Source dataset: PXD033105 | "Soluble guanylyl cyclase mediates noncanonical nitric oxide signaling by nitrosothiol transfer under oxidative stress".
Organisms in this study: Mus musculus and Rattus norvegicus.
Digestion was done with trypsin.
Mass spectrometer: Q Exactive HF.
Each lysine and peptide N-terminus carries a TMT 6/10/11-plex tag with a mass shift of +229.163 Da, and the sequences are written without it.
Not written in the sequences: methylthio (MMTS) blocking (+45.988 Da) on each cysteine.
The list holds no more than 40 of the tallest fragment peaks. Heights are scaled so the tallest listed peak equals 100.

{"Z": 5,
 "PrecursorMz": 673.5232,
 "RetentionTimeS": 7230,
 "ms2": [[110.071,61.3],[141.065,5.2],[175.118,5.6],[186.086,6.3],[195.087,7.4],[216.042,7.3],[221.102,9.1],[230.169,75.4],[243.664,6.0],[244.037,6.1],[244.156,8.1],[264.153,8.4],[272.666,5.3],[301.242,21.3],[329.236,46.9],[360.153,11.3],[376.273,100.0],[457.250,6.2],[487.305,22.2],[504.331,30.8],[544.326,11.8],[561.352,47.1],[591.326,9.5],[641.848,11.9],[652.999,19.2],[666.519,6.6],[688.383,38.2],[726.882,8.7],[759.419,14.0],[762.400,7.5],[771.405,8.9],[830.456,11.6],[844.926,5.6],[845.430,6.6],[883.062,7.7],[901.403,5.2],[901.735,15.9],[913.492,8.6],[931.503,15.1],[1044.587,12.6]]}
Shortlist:
1. VPFDAATLHTSTAM[Oxidation]AAQHGM[Oxidation]DDDGTGQK	almost certain
Formula: C135[13C]8H225N37[15N]2O50S2
Theoretical neutral mass: 3362.5913 Da
Error: -3.5 ppm
Share of listed intensity explained: 88%
Bond coverage: 14 of 27
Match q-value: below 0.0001
Order not shown by the fragments: P2-D4, S11-A13, A15-G24
Marked peaks: 376.273 y(1), 504.331 y(2), 561.352 y(3), 329.236 b(1), 688.383 b(4), 759.419 b(5), 830.456 b(6), 931.503 b(7), 1044.587 b(8), 591.326 b(9)²⁺, 641.848 b(10)²⁺, 771.405 b(13)²⁺, 844.926 b(14)²⁺, 901.403 b(24)³⁺, 487.305 y(2)-NH3, 244.156 y(2)-NH3²⁺, 544.326 y(3)-NH3, 272.666 y(3)-NH3²⁺, 913.492 b(7)-H2O, 726.882 b(12)-H2O²⁺, 762.400 b(13)-H2O²⁺, 301.242 a(1), 186.086 internal-GQ, 195.087 internal-HG, 360.153 internal-PFD, 110.071 imm(H), 230.169 tag ion, 845.430 b(14)²⁺+i, 901.735 b(24)³⁺+i